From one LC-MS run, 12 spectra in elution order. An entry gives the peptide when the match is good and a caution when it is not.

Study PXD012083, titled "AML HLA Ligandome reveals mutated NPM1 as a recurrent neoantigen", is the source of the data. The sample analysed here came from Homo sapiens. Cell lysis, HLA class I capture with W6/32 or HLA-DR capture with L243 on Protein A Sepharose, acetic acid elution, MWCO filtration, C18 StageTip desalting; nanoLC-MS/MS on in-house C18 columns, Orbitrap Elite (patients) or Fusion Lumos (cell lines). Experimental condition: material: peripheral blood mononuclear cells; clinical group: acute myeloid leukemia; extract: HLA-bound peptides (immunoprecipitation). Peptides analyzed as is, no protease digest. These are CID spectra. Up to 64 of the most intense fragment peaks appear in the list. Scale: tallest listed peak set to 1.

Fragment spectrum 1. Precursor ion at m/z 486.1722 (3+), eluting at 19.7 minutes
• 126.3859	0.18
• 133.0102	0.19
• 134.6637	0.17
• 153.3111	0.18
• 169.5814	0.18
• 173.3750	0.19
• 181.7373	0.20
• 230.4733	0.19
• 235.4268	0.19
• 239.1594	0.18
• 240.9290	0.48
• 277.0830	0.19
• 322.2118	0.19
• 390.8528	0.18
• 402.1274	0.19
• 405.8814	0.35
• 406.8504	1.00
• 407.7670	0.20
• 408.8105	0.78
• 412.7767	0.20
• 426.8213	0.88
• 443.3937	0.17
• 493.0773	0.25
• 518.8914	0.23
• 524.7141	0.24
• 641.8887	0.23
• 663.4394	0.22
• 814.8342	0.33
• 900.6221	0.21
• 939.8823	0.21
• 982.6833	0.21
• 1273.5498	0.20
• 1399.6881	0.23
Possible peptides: none found

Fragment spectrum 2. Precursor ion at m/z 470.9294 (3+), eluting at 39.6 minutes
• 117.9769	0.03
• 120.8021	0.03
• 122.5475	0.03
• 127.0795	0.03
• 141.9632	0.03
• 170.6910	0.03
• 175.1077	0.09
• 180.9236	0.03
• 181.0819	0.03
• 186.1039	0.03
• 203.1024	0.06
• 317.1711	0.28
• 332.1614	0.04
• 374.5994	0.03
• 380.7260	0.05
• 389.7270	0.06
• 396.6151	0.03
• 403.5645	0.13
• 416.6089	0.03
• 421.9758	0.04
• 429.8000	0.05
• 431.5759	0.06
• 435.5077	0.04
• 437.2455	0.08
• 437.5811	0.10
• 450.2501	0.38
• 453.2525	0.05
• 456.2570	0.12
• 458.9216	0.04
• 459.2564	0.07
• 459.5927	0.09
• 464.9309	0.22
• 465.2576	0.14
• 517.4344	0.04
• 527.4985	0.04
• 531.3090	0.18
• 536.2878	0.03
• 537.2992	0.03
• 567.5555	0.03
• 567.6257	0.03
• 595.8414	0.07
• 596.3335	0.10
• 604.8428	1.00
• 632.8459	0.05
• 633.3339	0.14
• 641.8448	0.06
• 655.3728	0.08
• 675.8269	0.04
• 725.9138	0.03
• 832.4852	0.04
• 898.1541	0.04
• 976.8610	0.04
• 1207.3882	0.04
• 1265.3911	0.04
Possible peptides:
1) TTFTKKAPFQNK	very high
PTMs: none; Calculated mass: 1409.7667 Da; Precursor error: -0.2 ppm; Cleavages seen: 5 of 11; Protein: Zinc finger RNA-binding protein (ZFR, Q96KR1)
Marked peaks: a(2) at 175.1077, b(2) at 203.1024, y(5) 2+ at 317.1711, b(3)-H2O at 332.1614, b(7)-H2O 2+ at 380.7260, b(7) 2+ at 389.7270, y(10) 3+ at 403.5645, y(11) 3+ at 437.2455, y(11) 3+ isotope at 437.5811, precursor-H2O 3+ at 464.9309, precursor-NH3 3+ at 465.2576, y(9) 2+ at 531.3090, y(4) at 536.2878, y(10)-H2O 2+ at 595.8414, y(10)-NH3 2+ at 596.3335, y(10) 2+ at 604.8428, y(5) at 633.3339, y(11) 2+ at 655.3728

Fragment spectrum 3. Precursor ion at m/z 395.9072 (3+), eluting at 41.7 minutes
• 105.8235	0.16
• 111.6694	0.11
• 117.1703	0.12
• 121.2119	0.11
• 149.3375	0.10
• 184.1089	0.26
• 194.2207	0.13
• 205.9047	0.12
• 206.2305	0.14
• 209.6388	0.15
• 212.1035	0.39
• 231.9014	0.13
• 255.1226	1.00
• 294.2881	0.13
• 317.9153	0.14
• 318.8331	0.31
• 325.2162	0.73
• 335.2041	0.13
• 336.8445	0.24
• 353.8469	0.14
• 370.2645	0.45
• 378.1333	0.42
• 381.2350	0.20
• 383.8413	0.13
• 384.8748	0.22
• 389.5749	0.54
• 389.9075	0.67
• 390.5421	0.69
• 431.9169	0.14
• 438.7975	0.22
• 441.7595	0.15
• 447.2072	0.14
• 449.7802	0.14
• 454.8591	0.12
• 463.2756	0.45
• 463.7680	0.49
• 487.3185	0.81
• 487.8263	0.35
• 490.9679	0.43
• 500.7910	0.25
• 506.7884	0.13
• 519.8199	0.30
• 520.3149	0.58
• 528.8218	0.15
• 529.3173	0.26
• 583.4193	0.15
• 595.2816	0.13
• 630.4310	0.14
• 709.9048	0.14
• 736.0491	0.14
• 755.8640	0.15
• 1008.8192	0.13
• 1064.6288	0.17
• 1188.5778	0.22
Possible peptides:
1) (pyro)-QTPHRPLILK	low
Marked peaks: y(8) 3+ at 325.2162, y(6) 2+ at 370.2645, precursor-H2O 3+ at 389.9075, y(7) 2+ at 438.7975, b(4) at 447.2072, b(8) 2+ at 463.7680, y(8) 2+ at 487.3185, b(9) 2+ at 520.3149, y(5) at 583.4193

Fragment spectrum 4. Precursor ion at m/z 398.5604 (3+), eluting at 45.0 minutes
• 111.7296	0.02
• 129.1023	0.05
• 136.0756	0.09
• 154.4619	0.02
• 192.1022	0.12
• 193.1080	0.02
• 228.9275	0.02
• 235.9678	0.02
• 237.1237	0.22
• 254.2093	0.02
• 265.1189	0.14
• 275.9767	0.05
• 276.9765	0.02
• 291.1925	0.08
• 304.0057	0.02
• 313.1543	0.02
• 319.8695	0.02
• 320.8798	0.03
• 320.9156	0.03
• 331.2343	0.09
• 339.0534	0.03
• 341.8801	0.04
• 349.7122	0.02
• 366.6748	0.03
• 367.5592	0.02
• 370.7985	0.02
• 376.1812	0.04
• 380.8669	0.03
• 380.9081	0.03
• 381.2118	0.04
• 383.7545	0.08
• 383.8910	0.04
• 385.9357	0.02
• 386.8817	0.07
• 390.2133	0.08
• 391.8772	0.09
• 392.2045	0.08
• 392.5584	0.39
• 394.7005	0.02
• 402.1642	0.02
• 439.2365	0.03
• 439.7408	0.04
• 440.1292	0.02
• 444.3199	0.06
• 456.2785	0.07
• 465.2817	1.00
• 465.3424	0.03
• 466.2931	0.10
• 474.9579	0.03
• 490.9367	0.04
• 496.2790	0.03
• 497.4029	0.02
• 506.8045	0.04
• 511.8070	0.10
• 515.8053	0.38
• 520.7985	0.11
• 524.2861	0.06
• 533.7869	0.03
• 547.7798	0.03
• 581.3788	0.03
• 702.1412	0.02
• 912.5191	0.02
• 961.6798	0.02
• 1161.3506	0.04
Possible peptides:
1) YTYGKHILAK	very high
PTMs: none; Calculated mass: 1192.6604 Da; Precursor error: -0.9 ppm; Cleavages seen: 7 of 9
Marked peaks: y(1)-H2O at 129.1023, immonium Y at 136.0756, a(2) at 237.1237, b(2) at 265.1189, y(5) 2+ at 291.1925, y(3) at 331.2343, b(6)-H2O 2+ at 366.6748, y(7) 2+ at 383.7545, precursor-H2O 3+ at 392.5584, y(4) at 444.3199, y(8) 2+ at 465.2817, y(9)-H2O 2+ at 506.8045, y(9) 2+ at 515.8053, b(9) 2+ at 524.2861, y(5) at 581.3788

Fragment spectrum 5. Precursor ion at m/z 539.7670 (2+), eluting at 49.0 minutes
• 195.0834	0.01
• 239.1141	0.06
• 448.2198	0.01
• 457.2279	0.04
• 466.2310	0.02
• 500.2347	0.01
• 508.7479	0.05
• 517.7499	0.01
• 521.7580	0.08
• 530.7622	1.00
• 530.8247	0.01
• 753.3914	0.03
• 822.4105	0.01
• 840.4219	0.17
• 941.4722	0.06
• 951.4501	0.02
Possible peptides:
1) HTSGSLSSRF	high
PTMs: none; Calculated mass: 1077.5203 Da; Precursor error: -0.8 ppm; Cleavages seen: 4 of 9; Protein: Protein Aster-A (GRAMD1A, Q96CP6)
Marked peaks: b(2) at 239.1141, b(9)-H2O 2+ at 448.2198, b(9) 2+ at 457.2279, precursor-H2O 2+ at 530.7622, y(7) at 753.3914, y(8)-H2O at 822.4105, y(8) at 840.4219, y(9) at 941.4722

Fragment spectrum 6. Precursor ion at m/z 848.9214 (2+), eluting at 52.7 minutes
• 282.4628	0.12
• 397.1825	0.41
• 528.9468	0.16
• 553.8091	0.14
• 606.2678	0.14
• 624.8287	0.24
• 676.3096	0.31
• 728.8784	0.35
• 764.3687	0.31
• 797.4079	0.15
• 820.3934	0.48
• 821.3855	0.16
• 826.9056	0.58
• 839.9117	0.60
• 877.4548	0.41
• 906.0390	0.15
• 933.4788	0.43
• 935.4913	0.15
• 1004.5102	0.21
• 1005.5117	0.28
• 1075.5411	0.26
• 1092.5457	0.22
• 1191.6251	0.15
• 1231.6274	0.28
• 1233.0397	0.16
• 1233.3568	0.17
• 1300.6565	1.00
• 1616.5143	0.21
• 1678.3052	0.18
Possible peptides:
1) (pyro)-QERPGAAAIGSARGQSTG	high
PTMs: cyclisation to pyroglutamate on the N-terminus; Calculated mass: 1695.8289 Da; Precursor error: -0.4 ppm; Cleavages seen: 8 of 17; Protein: Ataxin-2-like protein (ATXN2L, Q8WWM7)
Marked peaks: b(3) at 397.1825, b(13) 2+ at 624.8287, b(7)-NH3 at 676.3096, y(16) 2+ at 728.8784, b(8) at 764.3687, y(9) at 820.3934, precursor-H2O 2+ at 839.9117, b(9) at 877.4548, y(10) at 933.4788, y(11) at 1004.5102, y(12) at 1075.5411, b(12) at 1092.5457, b(13)-NH3 at 1231.6274, y(15) at 1300.6565

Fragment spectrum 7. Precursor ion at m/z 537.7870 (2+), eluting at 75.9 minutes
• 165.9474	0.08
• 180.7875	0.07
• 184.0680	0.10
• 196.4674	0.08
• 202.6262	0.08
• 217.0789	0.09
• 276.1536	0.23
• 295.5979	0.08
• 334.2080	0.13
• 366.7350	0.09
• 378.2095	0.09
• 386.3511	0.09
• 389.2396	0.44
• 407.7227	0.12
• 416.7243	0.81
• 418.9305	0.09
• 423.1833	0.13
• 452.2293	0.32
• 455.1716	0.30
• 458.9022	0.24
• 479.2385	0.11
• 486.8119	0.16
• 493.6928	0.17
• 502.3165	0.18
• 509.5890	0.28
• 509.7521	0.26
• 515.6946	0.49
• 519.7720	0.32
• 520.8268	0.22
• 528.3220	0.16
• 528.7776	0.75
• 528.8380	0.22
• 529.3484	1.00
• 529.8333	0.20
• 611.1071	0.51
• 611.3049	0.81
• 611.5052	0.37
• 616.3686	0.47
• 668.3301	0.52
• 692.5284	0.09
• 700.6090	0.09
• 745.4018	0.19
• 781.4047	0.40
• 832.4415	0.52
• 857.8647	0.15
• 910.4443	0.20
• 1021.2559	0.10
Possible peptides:
1) EISENILEK	very high
PTMs: none; Calculated mass: 1073.5605 Da; Precursor error: -0.9 ppm; Cleavages seen: 6 of 8; Protein: Protein SCAF11 (SCAF11, Q99590)
Marked peaks: y(2) at 276.1536, y(3) at 389.2396, y(7)-H2O 2+ at 407.7227, y(7) 2+ at 416.7243, y(4) at 502.3165, precursor-H2O 2+ at 528.7776, y(5) at 616.3686, b(6)-H2O at 668.3301, y(6) at 745.4018, b(7)-H2O at 781.4047, y(7) at 832.4415, b(8)-H2O at 910.4443

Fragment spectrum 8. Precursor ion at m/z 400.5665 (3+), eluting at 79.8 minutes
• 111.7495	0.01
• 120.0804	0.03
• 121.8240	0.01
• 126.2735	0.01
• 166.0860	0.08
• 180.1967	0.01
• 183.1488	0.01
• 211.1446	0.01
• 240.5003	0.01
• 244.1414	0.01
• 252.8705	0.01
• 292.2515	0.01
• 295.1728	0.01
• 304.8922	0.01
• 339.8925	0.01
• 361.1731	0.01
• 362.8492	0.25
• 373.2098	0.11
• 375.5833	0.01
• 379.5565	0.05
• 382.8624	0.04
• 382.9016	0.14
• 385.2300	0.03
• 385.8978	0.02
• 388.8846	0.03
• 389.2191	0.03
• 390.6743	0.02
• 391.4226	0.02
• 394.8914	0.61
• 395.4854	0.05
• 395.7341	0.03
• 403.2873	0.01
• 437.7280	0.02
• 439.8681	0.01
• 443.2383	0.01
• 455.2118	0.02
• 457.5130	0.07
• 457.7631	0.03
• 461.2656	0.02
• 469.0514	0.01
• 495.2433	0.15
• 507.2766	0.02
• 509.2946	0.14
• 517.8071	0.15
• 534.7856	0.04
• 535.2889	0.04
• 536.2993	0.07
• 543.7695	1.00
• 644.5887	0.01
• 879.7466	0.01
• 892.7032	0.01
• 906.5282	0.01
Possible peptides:
1) KM(ox)LKFISGIF	high
PTMs: oxidation on M2; Calculated mass: 1198.6784 Da; Precursor error: -0.6 ppm; Cleavages seen: 4 of 9; Protein: Arf-GAP with GTPase, ANK repeat and PH domain-containing protein 2 (AGAP2, Q99490)
Marked peaks: immonium F at 120.0804, y(1) at 166.0860, b(3) at 389.2191, precursor-NH3 3+ at 394.8914, b(8) 2+ at 461.2656, b(9)-NH3 2+ at 509.2946, b(9) 2+ at 517.8071, y(5) at 536.2993, y(8)-H2O at 906.5282

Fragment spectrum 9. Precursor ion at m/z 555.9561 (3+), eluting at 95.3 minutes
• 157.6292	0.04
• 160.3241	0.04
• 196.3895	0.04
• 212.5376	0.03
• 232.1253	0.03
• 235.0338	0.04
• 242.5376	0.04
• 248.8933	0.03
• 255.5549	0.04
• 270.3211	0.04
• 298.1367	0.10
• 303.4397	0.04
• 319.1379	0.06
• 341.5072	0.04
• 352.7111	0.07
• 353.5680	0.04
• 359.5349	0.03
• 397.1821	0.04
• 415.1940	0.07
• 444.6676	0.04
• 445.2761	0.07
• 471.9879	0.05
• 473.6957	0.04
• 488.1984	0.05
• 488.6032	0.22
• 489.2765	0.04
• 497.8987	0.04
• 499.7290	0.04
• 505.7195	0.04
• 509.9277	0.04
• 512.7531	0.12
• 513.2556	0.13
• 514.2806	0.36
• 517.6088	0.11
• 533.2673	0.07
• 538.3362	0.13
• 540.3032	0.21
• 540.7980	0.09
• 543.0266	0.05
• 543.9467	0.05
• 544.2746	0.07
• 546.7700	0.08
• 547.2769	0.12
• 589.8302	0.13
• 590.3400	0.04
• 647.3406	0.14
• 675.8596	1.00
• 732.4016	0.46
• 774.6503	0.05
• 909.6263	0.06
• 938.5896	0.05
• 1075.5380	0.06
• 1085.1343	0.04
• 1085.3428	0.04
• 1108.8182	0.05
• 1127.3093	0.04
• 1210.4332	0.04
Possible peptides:
1) DSLGDVFLDSGRKTR	high
PTMs: none; Calculated mass: 1664.8482 Da; Precursor error: -1.0 ppm; Cleavages seen: 5 of 14; Protein: Nuclear mitotic apparatus protein 1 (NUMA1, Q14980)
Marked peaks: b(3)-H2O at 298.1367, y(6) 2+ at 352.7111, b(5) at 488.1984, y(13) 3+ at 488.6032, y(9) 2+ at 540.3032, y(10) 2+ at 589.8302, y(12) 2+ at 675.8596, y(13) 2+ at 732.4016

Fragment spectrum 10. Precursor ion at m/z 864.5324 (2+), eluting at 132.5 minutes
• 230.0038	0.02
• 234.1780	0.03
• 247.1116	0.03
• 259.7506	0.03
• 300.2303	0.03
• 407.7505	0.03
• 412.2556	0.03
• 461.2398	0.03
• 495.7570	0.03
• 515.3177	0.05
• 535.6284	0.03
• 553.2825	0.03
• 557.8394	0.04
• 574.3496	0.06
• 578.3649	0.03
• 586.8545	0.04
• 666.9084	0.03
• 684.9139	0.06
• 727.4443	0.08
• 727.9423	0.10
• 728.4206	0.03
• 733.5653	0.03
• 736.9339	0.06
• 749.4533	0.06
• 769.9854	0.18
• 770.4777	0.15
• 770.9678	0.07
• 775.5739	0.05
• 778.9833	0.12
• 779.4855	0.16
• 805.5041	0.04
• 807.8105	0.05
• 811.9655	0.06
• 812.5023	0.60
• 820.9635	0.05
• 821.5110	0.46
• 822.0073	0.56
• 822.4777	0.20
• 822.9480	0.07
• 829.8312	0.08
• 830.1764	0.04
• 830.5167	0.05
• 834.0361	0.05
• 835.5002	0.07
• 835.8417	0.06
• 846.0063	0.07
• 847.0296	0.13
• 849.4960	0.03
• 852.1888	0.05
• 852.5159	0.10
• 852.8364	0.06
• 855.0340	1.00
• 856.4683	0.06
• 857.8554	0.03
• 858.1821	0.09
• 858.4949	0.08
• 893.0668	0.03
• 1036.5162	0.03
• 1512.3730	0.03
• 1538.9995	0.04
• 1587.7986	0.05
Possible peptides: none found

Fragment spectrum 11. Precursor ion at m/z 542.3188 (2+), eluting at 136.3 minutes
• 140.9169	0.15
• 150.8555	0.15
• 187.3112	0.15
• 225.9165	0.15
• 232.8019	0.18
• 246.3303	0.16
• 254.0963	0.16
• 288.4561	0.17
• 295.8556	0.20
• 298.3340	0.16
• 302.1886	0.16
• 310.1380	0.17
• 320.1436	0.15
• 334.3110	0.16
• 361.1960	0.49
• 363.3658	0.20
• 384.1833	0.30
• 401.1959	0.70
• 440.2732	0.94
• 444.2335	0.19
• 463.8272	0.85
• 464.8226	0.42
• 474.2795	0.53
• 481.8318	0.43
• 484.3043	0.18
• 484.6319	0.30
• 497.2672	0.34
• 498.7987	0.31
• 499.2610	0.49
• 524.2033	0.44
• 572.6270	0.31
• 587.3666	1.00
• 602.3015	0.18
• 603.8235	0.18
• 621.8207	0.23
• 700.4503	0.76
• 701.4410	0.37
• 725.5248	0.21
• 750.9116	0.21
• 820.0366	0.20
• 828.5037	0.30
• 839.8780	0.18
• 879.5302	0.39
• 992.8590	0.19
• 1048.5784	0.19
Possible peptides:
1) SPAQILLRW	very high
PTMs: none; Calculated mass: 1082.6237 Da; Precursor error: -0.6 ppm; Cleavages seen: 7 of 8; Protein: Aldo-keto reductase family 1 member A1 (AKR1A1, P14550)
Marked peaks: y(2) at 361.1960, b(4) at 384.1833, b(8) 2+ at 440.2732, y(3) at 474.2795, b(5) at 497.2672, y(8) 2+ at 498.7987, y(4) at 587.3666, y(5) at 700.4503, y(6) at 828.5037, b(8) at 879.5302

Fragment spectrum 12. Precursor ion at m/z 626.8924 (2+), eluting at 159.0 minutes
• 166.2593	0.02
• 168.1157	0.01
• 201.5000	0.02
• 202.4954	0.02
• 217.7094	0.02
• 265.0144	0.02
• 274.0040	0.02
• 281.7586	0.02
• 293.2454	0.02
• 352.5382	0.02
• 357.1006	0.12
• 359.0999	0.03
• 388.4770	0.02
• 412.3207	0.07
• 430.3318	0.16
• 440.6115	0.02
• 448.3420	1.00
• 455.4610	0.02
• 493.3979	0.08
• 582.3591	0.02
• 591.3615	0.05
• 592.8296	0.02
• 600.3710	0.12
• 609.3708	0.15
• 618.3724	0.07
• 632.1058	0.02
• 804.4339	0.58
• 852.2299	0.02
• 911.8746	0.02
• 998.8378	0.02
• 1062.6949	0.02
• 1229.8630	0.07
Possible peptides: no reliable match